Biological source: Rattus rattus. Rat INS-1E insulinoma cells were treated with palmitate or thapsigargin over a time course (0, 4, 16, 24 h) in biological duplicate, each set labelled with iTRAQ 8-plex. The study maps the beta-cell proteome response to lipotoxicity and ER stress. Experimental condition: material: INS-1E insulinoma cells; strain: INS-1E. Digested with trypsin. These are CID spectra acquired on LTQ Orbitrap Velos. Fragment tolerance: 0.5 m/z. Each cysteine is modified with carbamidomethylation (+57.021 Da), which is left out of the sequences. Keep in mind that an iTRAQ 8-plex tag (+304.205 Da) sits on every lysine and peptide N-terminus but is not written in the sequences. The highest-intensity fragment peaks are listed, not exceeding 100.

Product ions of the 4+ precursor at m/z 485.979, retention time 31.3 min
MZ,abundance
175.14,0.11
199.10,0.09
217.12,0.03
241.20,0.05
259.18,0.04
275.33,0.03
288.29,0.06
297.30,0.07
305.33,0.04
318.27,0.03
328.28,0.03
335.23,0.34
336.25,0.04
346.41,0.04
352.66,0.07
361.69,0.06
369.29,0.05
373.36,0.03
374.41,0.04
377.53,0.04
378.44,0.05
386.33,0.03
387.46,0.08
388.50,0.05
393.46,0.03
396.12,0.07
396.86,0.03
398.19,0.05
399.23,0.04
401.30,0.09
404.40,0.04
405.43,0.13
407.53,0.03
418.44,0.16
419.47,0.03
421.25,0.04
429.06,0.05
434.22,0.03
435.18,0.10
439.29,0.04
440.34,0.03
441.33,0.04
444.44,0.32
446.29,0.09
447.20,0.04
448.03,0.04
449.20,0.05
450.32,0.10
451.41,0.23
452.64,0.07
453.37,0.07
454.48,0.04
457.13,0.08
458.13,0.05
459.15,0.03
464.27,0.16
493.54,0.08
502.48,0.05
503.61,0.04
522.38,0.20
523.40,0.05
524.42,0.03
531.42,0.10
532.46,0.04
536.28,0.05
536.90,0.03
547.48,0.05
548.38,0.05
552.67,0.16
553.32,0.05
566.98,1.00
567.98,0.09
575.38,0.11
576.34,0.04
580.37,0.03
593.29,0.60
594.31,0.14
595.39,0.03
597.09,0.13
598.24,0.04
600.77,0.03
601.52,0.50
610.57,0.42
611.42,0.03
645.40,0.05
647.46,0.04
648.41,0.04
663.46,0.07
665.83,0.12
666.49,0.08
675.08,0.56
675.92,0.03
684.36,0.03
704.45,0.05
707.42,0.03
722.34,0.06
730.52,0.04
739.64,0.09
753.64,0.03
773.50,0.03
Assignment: IIHEDGYSEEECR
How sure: 99%
Competing matches: none
Mods: only the fixed ones | Chemical formula: C74[13C]7H125N22[15N]O30S | Explained intensity: 51% | Bond coverage: 9 of 12 | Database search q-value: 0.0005 | Neutral mass: 1939.887 Da | Residues whose order the peaks leave open: H3-D5, G6-Y7
Matched peaks:
b7++: 566.98
y4: 593.29
b9++: 675.08
b8-H2O++: 601.52
b8++: 610.57
y2: 335.23
b1: 418.44
y3: 464.27
y4 M+1: 594.31
y6++: 405.43
y1: 175.14
y4-H2O: 575.38
b2: 531.42
y3-H2O: 446.29
b10++: 739.64
b5++: 457.13
y5: 722.34
b2 M+1: 532.46
y4-H2O M+1: 576.34
b1 M+1: 419.47